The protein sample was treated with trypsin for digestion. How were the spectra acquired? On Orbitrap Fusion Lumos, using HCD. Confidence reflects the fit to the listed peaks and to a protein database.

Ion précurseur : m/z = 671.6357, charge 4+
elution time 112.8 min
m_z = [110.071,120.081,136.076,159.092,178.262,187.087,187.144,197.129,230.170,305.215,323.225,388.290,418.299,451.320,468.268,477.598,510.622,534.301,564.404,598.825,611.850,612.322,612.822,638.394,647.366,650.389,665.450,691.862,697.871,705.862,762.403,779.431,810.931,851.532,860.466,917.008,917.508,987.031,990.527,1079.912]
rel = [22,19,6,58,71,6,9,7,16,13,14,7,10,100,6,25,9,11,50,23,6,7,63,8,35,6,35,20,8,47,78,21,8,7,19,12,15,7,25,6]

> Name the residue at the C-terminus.
That is lysine (K).

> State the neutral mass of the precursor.
In daltons, 2682.514, from (m/z − 1.00728) × 4.

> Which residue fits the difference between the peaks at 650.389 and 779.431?
A difference of 129.042 is observed; it matches glutamate (E), residue mass 129.043.

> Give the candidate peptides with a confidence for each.
(tmtpro)-ITMEPNPHWLPVLWTLK(tmtpro) (probable, 90%)

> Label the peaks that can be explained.
110.071 = Imm-H; 159.092 = Imm-W; 197.129 = int(PV); 305.215 = intact tag; 418.299 = b1+; 451.320 = y1+; 564.404 = y2+; 612.822 = b8++; 650.389 = b3+; 665.450 = y3+; 705.862 = b9++; 762.403 = b10++; 779.431 = b4+; 810.931 = b11++; 851.532 = y4+; 860.466 = b12++; 917.008 = b13++; 917.508 = b13++ isotope; 990.527 = b6+

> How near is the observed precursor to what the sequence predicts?
Calc. m/z 671.6377, error -3.0 ppm.

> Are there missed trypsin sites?
None.